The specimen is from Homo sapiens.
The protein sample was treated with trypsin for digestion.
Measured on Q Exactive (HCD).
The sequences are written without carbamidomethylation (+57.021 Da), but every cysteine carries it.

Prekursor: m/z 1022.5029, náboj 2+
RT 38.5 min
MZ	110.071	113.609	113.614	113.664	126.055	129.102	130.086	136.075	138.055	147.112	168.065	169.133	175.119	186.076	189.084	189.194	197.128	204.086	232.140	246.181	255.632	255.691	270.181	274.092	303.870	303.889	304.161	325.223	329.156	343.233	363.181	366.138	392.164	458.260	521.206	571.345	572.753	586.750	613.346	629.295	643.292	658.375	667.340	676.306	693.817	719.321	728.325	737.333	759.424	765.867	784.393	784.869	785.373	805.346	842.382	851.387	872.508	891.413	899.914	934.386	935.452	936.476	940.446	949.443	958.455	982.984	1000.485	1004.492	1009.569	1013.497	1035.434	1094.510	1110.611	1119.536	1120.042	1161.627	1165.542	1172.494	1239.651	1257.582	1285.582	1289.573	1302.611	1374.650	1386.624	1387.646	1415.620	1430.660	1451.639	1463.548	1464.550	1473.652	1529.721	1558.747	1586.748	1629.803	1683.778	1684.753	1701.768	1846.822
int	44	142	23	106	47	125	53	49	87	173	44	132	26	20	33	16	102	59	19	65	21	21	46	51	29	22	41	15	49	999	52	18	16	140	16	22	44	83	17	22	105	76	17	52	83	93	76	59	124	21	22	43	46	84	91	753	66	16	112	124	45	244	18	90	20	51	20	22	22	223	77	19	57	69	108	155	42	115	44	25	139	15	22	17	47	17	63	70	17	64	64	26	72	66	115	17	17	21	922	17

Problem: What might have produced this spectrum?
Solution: GDREAFEETHLTSLDPVK
Confidence: 0.99

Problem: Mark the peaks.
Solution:
| m/z | ion |
|---|---|
| 343.233 | y3 |
| 1701.768 | b15 |
| 851.387 | b15^2+ |
| 936.476 | y16^2+ |
| 1013.497 | precursor-H2O^2+ |
| 147.112 | y1 |
| 458.260 | y4 |
| 1285.582 | b11 |
| 169.133 | PV-CO internal |
| 129.102 | y1-H2O |
| 759.424 | y7 |
| 934.386 | b8 |
| 1172.494 | b10 |
| 1586.748 | b14 |
| 899.914 | b16^2+ |
| 643.292 | b11^2+ |
| 197.128 | PV internal |
| 842.382 | b15-H2O^2+ |
| 949.443 | b17^2+ |
| 805.346 | b7 |
| 693.817 | b12^2+ |
| 586.750 | b10^2+ |
| 1035.434 | b9 |
| 658.375 | y6 |
| 728.325 | b13-H2O^2+ |
| 1558.747 | a14 |
| 872.508 | y8 |
| 246.181 | y2 |
| 737.333 | b13^2+ |
| 1110.611 | y10 |
| 130.086 | y1-NH3 |
| 676.306 | b6 |
| 329.156 | b3 |
| 1386.624 | b12 |
| 785.373 | b14-H2O^2+ 13C |
| 110.071 | imm(H) |
| 1239.651 | y11 |
| 784.869 | b14-H2O^2+ |
| 1473.652 | b13 |
| 1257.582 | a11 |
| 1009.569 | y9 |
| 571.345 | y5 |
| 1684.753 | b15-NH3 |
| 940.446 | b17-H2O^2+ |
| 325.223 | y3-H2O |

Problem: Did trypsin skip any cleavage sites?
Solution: 1: after R3.

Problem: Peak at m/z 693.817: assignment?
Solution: The identity of the m/z 693.817 peak is b12^2+: the first 12 residues (GDREAFEETHLT), charge 2+.

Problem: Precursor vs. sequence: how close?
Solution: The error is +0.2 ppm, given a calculated m/z of 1022.5027.

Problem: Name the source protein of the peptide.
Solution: Pyridoxine-5'-phosphate oxidase (PNPO, Q9NVS9), residues 43 to 60.